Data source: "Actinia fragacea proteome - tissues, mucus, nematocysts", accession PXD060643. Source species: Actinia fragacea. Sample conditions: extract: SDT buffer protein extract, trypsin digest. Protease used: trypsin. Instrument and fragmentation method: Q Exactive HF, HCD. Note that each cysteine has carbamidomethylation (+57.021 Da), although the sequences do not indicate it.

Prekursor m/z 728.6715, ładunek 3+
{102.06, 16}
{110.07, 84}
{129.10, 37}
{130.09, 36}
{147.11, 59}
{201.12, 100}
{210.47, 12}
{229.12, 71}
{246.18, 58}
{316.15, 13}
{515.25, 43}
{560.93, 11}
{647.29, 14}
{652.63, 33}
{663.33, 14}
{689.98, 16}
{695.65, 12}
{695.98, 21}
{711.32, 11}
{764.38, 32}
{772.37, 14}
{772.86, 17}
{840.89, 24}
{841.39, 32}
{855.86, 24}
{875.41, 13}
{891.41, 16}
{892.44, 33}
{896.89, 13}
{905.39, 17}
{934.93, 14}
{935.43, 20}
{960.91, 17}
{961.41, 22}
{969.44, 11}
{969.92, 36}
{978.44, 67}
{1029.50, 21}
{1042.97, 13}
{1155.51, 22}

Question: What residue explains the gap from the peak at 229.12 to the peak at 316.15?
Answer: Observed difference: 87.03. Matching residue: serine (S). Residue mass: 87.03.

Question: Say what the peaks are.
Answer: 147.11 y1 +K, 246.18 y2 +V, 663.33 y6, 764.38 y7 +T, 892.44 y8 +Q, 1029.50 y9 +H, 515.25 y9^2, 772.37 y13^2, 840.89 y14^2 +H, 891.41 y15^2 +T, 934.93 y16^2 +S, 978.44 y17^2 +S, 652.63 y17^3, 1042.97 y18^2 +E, 695.65 y18^3, 229.12 b2 +VE, 316.15 b3 +S, 1155.51 b10, 905.39 b16^2, 969.92 b17^2 +E, 129.10 y1-H2O, 130.09 y1-NH3, 875.41 y8-NH3, 969.44 y17-H2O^2, 896.89 b16-NH3^2, 960.91 b17-H2O^2, 961.41 b17-NH3^2, 201.12 a2, 102.06 E immonium, 110.07 H immonium, 695.98 y18^3+i, 772.86 y13^2+i, 841.39 y14^2+i, 935.43 y16^2+i

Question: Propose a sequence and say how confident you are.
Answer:
#1 VESSTHETFHHQTSNSEVK [confident, 99%]